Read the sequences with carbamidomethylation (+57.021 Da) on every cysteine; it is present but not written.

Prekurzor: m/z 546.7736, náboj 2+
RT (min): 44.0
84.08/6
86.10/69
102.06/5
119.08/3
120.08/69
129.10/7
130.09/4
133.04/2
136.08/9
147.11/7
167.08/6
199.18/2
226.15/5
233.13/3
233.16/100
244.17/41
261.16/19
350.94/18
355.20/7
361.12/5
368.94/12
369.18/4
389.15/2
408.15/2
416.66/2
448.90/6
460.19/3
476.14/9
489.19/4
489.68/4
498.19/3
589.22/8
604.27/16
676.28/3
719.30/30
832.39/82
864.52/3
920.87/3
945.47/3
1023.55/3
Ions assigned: 147.11 [y1 +K], 244.17 [y2 +P], 604.27 [y5 +CAE], 719.30 [y6 +D], 832.39 [y7 +I], 945.47 [y8 +I], 261.16 [b2 +FI], 129.10 [y1-H2O], 130.09 [y1-NH3], 226.15 [y2-H2O], 355.20 [y3-H2O], 233.16 [a2], 389.15 [internal IDC], 460.19 [internal IDCA], 476.14 [internal DCAE], 84.08 [K-NH3 immonium], 86.10 [L/I immonium], 102.06 [E immonium], 120.08 [F immonium], 133.04 [C(cam) immonium]
Assignment: FIIDCAEPK (near certain)
Molecular formula: C49H77N11O15S | Precursor error: +0.5 ppm | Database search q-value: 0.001 | Order not shown by the fragments: C5-E7

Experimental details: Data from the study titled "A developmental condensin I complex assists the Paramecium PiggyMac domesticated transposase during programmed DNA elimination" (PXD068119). In terms of species, the sample is from Paramecium tetraurelia. The study asks how the Paramecium PiggyMac (Pgm) domesticated transposase and its PgmL partners are targeted during programmed DNA elimination. Proximity labelling proteomes of Pgm and PgmL4a revealed condensin I subunits, and immunoprecipitations of a developmental condensin tested its physical links to the cleavage machinery. Protease for the digest: trypsin. MS/MS acquired on timsTOF Pro 2.